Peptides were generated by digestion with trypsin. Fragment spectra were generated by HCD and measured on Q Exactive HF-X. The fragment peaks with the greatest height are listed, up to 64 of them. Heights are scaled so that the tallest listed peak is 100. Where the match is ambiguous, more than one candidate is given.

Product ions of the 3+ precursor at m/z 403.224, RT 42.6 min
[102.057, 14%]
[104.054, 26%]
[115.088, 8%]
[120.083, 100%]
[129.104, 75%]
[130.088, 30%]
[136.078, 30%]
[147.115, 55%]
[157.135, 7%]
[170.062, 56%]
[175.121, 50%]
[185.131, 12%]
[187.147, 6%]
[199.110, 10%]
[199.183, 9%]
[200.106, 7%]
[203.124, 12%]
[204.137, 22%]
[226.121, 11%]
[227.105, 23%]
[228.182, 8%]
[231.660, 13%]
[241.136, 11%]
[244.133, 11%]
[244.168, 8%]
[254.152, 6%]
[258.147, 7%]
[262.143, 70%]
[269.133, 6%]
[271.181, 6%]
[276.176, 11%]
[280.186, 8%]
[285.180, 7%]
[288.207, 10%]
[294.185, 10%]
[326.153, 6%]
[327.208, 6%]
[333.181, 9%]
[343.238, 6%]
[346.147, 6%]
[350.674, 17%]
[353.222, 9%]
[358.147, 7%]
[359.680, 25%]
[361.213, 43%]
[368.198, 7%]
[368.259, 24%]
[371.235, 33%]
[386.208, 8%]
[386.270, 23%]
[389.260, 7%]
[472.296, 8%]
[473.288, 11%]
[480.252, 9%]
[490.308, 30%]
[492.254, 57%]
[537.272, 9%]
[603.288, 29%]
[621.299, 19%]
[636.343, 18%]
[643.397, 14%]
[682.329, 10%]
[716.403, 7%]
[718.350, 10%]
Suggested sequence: FKLTPEMVDK
Est. probability: 99%
Other candidates: none
Mods: none
Chemical formula: C55H90N12O16S
Intensity explained: 59%
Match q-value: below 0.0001
Order not fixed by the main ion series: F1-K2
Matched peaks: {"120.083": "imm. F", "129.104": "y1-18", "262.143": "y2", "492.254": "y4", "147.115": "y1", "361.213": "y3", "130.088": "y1-17", "490.308": "b4", "603.288": "y5-18", "104.054": "imm. M", "359.680": "y6^2+", "227.105": "int PE", "621.299": "y5", "350.674": "y6-18^2+", "102.057": "imm. E", "276.176": "b2", "244.133": "y2-18", "199.110": "int TP", "294.185": "b5^2+", "718.350": "y6", "472.296": "b4-18", "716.403": "b6", "358.147": "int PEM", "389.260": "b3", "285.180": "b5-18^2+", "343.238": "int KLT", "346.147": "int MVD"}